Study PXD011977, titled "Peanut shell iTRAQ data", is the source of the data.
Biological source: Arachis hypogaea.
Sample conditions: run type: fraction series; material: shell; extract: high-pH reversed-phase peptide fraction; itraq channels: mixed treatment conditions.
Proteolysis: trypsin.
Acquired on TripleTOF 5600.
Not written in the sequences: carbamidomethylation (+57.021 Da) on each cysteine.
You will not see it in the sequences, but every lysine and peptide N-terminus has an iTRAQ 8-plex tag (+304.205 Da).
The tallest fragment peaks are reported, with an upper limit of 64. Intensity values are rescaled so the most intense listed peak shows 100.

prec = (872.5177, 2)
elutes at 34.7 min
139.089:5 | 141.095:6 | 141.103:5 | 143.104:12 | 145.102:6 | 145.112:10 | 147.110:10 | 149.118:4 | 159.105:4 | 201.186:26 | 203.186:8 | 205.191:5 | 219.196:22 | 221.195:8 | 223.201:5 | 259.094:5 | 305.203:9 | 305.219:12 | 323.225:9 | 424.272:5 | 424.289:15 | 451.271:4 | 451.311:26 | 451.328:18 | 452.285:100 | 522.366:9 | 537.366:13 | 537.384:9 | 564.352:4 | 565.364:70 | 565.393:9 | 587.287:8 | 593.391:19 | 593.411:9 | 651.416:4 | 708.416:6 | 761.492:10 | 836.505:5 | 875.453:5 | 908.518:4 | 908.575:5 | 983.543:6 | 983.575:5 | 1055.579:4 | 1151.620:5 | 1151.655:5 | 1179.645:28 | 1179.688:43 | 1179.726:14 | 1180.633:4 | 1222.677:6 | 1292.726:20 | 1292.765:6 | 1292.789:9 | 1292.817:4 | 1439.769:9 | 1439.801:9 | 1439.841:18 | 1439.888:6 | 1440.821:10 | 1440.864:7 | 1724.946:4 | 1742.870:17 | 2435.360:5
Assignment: FLPVFQDAAK - firm, 99%
Chemical formula: C69[13C]14H130N18[15N]2O20 | Monoisotopic mass: 1743.0181 Da | Error: +1.6 ppm | Bond coverage: 7 of 9 | Order not fixed by the main ion series: P3-V4, F5-Q6
Explained peaks: 451.311 y1 +K; 593.391 y3 +AA; 708.416 y4 +D; 983.543 y6 +FQ; 1179.688 y8 +PV; 1292.765 y9 +L; 452.285 b1 +F; 565.364 b2 +L; 761.492 b4 +PV; 1151.655 b7 +FQD; 1222.677 b8 +A; 424.289 a1; 537.366 a2